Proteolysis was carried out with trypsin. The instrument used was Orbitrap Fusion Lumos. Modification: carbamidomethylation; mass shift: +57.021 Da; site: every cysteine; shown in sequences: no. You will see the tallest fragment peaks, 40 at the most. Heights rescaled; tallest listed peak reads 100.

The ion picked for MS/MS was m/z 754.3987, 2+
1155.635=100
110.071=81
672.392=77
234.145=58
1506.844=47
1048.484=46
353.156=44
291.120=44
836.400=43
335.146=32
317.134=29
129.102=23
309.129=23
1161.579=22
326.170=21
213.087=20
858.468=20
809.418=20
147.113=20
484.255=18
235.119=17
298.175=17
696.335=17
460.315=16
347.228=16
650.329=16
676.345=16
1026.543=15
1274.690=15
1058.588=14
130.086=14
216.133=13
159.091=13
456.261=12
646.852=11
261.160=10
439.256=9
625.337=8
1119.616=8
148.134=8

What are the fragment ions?
y_1+: 147.113
y_2+: 234.145
y_3+: 347.228
y_4+: 460.315
y_6+: 672.392
y_7+: 858.468
y_9+: 1058.588
y_10+: 1155.635
y_11++: 646.852
b_3+: 353.156
b_6+: 650.329
b_7+: 836.400
b_9+: 1048.484
b_10+: 1161.579
y_1-H2O+: 129.102
y_1-NH3+: 130.086
y_2-H2O+: 216.133
y_11-H2O+: 1274.690
b_3-H2O+: 335.146
PD internal: 213.087
HP internal: 235.119
PSL internal: 298.175
PDI internal: 326.170
PDII internal: 439.256
PSLW internal: 484.255
PSLWPD internal: 696.335
immonium H: 110.071
immonium W: 159.091

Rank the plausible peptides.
{"NTHPSLWPDIISK": "secure, 99%"}

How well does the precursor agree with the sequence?
-0.2 ppm, based on a calculated m/z of 754.3988.